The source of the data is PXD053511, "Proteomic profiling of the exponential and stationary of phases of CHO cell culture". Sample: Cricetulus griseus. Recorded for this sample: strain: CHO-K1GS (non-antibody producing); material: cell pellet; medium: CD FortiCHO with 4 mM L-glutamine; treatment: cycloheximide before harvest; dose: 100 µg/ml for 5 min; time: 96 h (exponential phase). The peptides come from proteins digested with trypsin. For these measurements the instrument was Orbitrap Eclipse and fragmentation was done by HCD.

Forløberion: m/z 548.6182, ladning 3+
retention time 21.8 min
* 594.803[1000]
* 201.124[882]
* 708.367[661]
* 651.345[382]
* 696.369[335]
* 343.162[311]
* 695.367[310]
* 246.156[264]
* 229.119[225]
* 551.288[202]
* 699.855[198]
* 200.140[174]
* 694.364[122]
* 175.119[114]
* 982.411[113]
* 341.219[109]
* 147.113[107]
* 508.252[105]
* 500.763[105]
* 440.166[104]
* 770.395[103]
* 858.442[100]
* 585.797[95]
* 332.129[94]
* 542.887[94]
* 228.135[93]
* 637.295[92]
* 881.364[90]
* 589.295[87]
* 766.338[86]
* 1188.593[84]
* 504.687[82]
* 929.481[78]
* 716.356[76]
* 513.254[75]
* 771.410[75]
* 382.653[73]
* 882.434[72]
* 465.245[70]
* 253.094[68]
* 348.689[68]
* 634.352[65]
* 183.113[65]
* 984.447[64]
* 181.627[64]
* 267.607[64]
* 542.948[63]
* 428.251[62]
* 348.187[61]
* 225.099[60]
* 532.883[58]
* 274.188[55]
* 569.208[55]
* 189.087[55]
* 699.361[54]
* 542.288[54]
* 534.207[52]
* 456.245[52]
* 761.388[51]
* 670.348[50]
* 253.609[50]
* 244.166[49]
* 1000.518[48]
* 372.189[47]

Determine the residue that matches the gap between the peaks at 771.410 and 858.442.
Delta = 87.032; match: serine (S) (residue mass 87.032).

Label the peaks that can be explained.
147.113 [y1], 634.352 [y6], 771.410 [y7], 858.442 [y8], 929.481 [y9], 465.245 [y9²⁺], 1000.518 [y10], 500.763 [y10²⁺], 551.288 [y11²⁺], 1188.593 [y12], 594.803 [y12²⁺], 651.345 [y13²⁺], 708.367 [y14²⁺], 229.119 [b2], 343.162 [b3], 456.245 [b4], 585.797 [y12-H2O²⁺], 699.361 [y14-H2O²⁺], 699.855 [y14-NH3²⁺], 201.124 [a2], 428.251 [a4], 189.087 [internal ST], 200.140 [internal LN-CO], 225.099 [internal SH], 228.135 [internal LN], 341.219 [internal LNI]

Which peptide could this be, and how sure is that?
DLNISTAASHSGTNKK - secure

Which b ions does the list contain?
b2, b3 and b4.

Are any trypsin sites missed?
Yes; the enzyme missed 1, after K15.

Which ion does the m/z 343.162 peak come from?
The peak at m/z 343.162 is the ion b3, which here means the first 3 residues (DLN), charge 1+.

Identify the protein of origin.
AT hook containing transcription factor 1 (Ahctf1, A0A8C2MCJ9), residues 1875 to 1890 (not unique: other genes encoding it, 1).